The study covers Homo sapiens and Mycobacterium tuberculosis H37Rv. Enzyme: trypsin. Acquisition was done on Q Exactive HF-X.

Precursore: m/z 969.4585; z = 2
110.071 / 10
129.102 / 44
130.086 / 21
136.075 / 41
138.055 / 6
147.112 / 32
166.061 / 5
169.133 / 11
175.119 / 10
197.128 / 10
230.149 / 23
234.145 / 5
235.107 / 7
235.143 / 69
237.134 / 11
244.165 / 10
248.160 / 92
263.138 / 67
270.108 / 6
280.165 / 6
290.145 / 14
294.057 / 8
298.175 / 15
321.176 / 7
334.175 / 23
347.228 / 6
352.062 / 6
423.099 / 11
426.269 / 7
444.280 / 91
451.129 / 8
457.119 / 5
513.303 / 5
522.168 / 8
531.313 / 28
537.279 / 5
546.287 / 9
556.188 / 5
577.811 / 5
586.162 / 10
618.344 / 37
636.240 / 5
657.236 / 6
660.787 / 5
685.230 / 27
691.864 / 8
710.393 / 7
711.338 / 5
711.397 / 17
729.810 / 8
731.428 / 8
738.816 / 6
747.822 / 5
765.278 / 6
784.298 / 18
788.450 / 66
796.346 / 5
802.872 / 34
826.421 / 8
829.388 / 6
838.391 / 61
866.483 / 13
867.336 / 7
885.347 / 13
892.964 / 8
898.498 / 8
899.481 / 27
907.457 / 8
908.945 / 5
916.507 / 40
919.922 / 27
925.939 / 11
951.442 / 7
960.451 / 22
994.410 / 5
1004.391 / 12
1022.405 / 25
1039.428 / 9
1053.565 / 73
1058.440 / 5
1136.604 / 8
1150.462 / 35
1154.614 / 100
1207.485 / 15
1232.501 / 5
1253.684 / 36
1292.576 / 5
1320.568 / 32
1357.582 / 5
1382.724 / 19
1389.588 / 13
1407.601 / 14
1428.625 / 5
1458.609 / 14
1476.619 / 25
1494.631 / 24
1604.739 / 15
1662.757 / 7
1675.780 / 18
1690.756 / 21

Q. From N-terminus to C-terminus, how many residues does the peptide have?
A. Residue count: 17.

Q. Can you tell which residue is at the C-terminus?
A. Lysine, K.

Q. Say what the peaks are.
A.
  147.112 y1+ +K
  248.160 y2+ +T
  347.228 y3+ +V
  444.280 y4+ +P
  531.313 y5+ +S
  618.344 y6+ +S
  731.428 y7+ +L
  788.450 y8+ +G
  916.507 y9+ +Q
  1053.565 y10+ +H
  1154.614 y11+ +T
  577.811 y11++
  1253.684 y12+ +V
  1382.724 y13+ +E
  691.864 y13++
  1604.739 y14+ +C[Cysteinyl]
  802.872 y14++
  1675.780 y15+ +A
  838.391 y15++
  919.922 y16++ +Y
  263.138 b2+ +VY
  334.175 b3+ +A
  556.188 b4+ +C[Cysteinyl]
  685.230 b5+ +E
  784.298 b6+ +V
  885.347 b7+ +T
  1022.405 b8+ +H
  1150.462 b9+ +Q
  1207.485 b10+ +G
  1320.568 b11+ +L
  660.787 b11++
  1407.601 b12+ +S
  1494.631 b13+ +S
  747.822 b13++
  796.346 b14++ +P
  1690.756 b15+ +V
  129.102 y1-H2O+
  130.086 y1-NH3+
  230.149 y2-H2O+
  426.269 y4-H2O+
  513.303 y5-H2O+
  898.498 y9-H2O+
  899.481 y9-NH3+
  1136.604 y11-H2O+
  829.388 y15-H2O++
  867.336 b7-H2O+
  1004.391 b8-H2O+
  1389.588 b12-H2O+
  1476.619 b13-H2O+
  738.816 b13-H2O++
  235.143 a2+
  657.236 a5+
  994.410 a8+
  1292.576 a11+
  1662.757 a15+
  960.451 precursor-H2O++
  169.133 PV-CO internal
  197.128 PV internal
  235.107 YA internal
  280.165 PVT-H2O internal
  294.057 AC[Cysteinyl] internal
  298.175 PVT internal
  352.062 C[Cysteinyl]E internal
  423.099 AC[Cysteinyl]E internal
  451.129 C[Cysteinyl]EV internal
  457.119 YAC[Cysteinyl] internal
  522.168 AC[Cysteinyl]EV internal
  586.162 YAC[Cysteinyl]E internal
  110.071 imm H
  136.075 imm Y

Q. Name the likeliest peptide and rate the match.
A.
#1 VYAC[Cysteinyl]EVTHQGLSSPVTK (confidence 90%)

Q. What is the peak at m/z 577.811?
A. The annotation at m/z 577.811 is y11++, which stands for the last 11 residues (THQGLSSPVTK), charge 2+.

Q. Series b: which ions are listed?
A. b2, b3, b4, b5, b6, b7, b8, b9, b10, b11, b12, b13, b14 and b15.